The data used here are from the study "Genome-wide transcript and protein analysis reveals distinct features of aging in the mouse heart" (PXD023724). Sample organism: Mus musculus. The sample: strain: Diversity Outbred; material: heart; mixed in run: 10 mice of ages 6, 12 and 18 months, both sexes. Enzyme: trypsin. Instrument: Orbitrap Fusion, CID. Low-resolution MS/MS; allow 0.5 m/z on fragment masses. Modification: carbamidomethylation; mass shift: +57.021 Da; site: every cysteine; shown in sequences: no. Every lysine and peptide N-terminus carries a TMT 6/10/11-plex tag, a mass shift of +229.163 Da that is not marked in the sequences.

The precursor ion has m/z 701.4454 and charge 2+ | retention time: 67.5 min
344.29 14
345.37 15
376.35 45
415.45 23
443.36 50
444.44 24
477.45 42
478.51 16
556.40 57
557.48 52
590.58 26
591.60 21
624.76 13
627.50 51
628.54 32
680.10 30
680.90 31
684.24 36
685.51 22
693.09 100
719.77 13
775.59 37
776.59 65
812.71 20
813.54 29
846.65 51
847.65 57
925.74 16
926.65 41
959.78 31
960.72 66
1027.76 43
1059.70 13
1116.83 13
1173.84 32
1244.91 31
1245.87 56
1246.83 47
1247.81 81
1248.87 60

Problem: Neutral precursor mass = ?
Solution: The calculation (m/z − 1.00728) × 2 returns 1400.876 Da.

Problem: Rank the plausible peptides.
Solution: GGVLAGQLTK
Confidence: 0.99
Other contenders: nothing close

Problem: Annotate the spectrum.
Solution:
344.29,b2
376.35,y1
415.45,a3
443.36,b3
477.45,y2
478.51,y2 iso1
556.40,b4
590.58,y3
627.50,b5
775.59,y5
812.71,b7
846.65,y6
925.74,b8
959.78,y7